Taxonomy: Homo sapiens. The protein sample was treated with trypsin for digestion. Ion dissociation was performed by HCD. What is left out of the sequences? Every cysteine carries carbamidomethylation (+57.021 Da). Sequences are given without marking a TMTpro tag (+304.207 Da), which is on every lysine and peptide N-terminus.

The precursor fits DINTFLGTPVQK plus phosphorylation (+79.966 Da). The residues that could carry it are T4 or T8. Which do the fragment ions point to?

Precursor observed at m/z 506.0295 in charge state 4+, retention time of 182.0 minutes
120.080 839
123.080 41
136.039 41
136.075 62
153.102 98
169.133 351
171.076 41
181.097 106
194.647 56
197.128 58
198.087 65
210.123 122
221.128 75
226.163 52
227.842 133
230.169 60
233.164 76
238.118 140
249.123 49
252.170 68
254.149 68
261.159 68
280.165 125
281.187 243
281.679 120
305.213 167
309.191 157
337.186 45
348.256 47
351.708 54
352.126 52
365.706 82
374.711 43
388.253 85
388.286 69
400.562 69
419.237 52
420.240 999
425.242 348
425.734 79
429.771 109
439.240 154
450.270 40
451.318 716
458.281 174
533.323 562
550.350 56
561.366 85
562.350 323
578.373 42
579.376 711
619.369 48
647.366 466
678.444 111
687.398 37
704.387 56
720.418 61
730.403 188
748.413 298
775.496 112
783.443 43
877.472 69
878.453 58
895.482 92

The fragment evidence, b4 at 748.413 and b5 at 895.482, agrees with T8 but not with T4. It sits on T8: DINTFLGT[Phospho]PVQK.

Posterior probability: 0.99
Matched peaks:
| m/z | ion |
|---|---|
| 451.318 | y1 |
| 226.163 | y1(2+) |
| 579.376 | y2 |
| 678.444 | y3 |
| 775.496 | y4 |
| 388.253 | y4(2+) |
| 420.240 | b1 |
| 533.323 | b2 |
| 647.366 | b3 |
| 748.413 | b4 |
| 895.482 | b5 |
| 561.366 | y2-18 |
| 562.350 | y2-17 |
| 281.679 | y2-17(2+) |
| 429.771 | y5-98(2+) |
| 458.281 | y6-98(2+) |
| 730.403 | b4-18 |
| 877.472 | b5-18 |
| 878.453 | b5-17 |
| 619.369 | a3 |
| 720.418 | a4 |
| 169.133 | PV-28 internal |
| 197.128 | PV internal |
| 221.128 | TF-28 internal |
| 233.164 | FL-28 internal |
| 249.123 | TF internal |
| 261.159 | FL internal |
| 352.126 | LGT[Phospho] internal |
| 120.080 | imm(F) |
| 305.213 | tag ion |